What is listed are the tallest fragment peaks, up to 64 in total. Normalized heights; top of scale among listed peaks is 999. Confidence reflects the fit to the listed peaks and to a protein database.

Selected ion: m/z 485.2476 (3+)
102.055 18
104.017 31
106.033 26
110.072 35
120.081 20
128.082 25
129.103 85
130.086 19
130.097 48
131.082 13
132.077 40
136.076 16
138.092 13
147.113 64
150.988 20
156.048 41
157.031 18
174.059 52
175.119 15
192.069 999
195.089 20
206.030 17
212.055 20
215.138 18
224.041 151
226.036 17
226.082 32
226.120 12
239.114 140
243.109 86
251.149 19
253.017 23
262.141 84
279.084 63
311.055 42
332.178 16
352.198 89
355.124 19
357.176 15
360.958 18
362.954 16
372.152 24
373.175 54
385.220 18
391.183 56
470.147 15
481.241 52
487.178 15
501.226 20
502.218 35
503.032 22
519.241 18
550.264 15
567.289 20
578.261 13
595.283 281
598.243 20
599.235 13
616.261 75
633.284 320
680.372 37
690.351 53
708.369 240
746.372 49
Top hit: THLENLINQEDK (0.99)
Modified residues: none | Chemical formula: C61H100N18O23 | Mass error: +0.1 ppm | Share of listed intensity explained: 49% | Bonds covered: 10 of 11 | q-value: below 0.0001 | Protein: RNA polymerase sigma-54 factor (sigL, P24219) | Location: 380-391 | Organism: Bacillus subtilis | Observed mass: 1452.721 Da | Residues the ladder does not order: T1-H2
Labelled peaks:
102.055 18 imm(E)
104.017 31 none
106.033 26 none
110.072 35 imm(H)
120.081 20 none
128.082 25 none
129.103 85 y1-H2O
130.086 19 y1-NH3
130.097 48 none
131.082 13 none
132.077 40 none
136.076 16 none
138.092 13 none
147.113 64 y1
150.988 20 none
156.048 41 none
157.031 18 none
174.059 52 none
175.119 15 none
192.069 999 none
195.089 20 none
206.030 17 none
212.055 20 none
215.138 18 none
224.041 151 none
226.036 17 none
226.082 32 none
226.120 12 none
239.114 140 b2
243.109 86 internal NQ
251.149 19 internal HL
253.017 23 none
262.141 84 y2
279.084 63 none
311.055 42 none
332.178 16 none
352.198 89 b3
355.124 19 none
357.176 15 internal LEN
360.958 18 none
362.954 16 none
372.152 24 internal NQE
373.175 54 y3-H2O
385.220 18 none
391.183 56 y3
470.147 15 none
481.241 52 b4
487.178 15 internal NQED
501.226 20 y4-H2O
502.218 35 y4-NH3
503.032 22 none
519.241 18 y4
550.264 15 none
567.289 20 a5
578.261 13 b5-NH3
595.283 281 b5
598.243 20 none
599.235 13 none
616.261 75 y5-NH3
633.284 320 y5
680.372 37 a6
690.351 53 none
708.369 240 b6
746.372 49 y6

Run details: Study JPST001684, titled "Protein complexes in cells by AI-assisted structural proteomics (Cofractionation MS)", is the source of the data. The material is from Bacillus subtilis subsp. subtilis str. 168. The sample: strain: 168. Digestion protease: trypsin. MS used: Q Exactive.